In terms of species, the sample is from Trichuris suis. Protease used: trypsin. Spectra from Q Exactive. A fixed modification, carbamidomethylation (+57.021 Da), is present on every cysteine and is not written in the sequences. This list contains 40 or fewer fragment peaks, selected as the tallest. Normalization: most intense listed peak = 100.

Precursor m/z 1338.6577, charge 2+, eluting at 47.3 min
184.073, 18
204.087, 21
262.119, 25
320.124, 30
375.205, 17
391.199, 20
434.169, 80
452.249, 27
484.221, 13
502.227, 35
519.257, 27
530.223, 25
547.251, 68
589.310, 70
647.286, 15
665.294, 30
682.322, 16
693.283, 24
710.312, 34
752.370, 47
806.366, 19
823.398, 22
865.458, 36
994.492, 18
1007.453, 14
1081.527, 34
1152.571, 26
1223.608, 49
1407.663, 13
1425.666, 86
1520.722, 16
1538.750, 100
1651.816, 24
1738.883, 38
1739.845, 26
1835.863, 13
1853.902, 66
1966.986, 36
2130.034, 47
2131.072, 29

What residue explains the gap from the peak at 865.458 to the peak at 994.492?
Gap 129.034: glutamate (E), residue mass 129.043.

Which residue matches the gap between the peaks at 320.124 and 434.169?
The gap comes to 114.045. The residue that fits is asparagine (N), residue mass 114.043.

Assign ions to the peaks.
262.119 = int FN; 320.124 = b3; 375.205 = int FNI; 391.199 = int NIY; 434.169 = b4; 452.249 = y4; 519.257 = a5; 530.223 = b5-NH3; 547.251 = b5; 589.310 = y5; 682.322 = a6; 693.283 = b6-NH3; 710.312 = b6; 752.370 = y6; 806.366 = b7-NH3; 823.398 = b7; 865.458 = y7; 994.492 = y8; 1007.453 = b9-H2O; 1081.527 = y9; 1152.571 = y10; 1223.608 = y11; 1407.663 = y13-H2O; 1425.666 = y13; 1520.722 = y14-H2O; 1538.750 = y14; 1651.816 = y15; 1738.883 = y16; 1835.863 = y17-H2O; 1853.902 = y17; 1966.986 = y18; 2130.034 = y19

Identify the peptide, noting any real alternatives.
DGFNIYIDSILSDAASELYHGTFK (90%)

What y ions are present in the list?
y4, y5, y6, y7, y8, y9, y10, y11, y13, y14, y15, y16, y17, y18 and y19.

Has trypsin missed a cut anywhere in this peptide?
None present.